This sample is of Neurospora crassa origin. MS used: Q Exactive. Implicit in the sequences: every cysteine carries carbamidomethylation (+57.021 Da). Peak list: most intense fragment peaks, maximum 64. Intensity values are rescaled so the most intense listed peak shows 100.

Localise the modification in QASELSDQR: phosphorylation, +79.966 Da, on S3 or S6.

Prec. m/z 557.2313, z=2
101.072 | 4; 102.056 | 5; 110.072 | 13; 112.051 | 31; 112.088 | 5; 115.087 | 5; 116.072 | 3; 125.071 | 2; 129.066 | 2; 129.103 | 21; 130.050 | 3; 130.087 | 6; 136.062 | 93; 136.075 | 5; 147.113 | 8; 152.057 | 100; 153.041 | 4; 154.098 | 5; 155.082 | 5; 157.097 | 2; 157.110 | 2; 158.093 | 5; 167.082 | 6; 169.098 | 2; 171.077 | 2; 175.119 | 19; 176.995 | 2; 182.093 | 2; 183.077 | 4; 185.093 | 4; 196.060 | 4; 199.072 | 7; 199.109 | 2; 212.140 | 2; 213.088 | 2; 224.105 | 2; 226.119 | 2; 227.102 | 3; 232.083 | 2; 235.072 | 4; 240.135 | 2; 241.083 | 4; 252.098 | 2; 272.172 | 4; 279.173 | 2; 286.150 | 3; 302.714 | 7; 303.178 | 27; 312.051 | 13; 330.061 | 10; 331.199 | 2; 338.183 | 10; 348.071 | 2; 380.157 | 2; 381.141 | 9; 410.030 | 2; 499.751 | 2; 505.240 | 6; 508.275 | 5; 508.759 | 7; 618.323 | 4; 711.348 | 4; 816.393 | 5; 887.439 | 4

Putting the modification on S3 matches y4 at 505.240 and y5 at 618.323; putting it on S6 does not. Localized to S3: QAS(+79.97)ELSDQR.

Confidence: 99%
Peak identities: 101.072 (a1) | 102.056 (immonium E) | 112.088 (immonium R-NH3) | 157.110 (y1-H2O) | 158.093 (y1-NH3) | 175.119 (y1) | 182.093 (b2-H2O) | 183.077 (b2-NH3) | 286.150 (y2-NH3) | 303.178 (y2) | 505.240 (y4) | 618.323 (y5) | 816.393 (y7-H3PO4) | 887.439 (y8-H3PO4)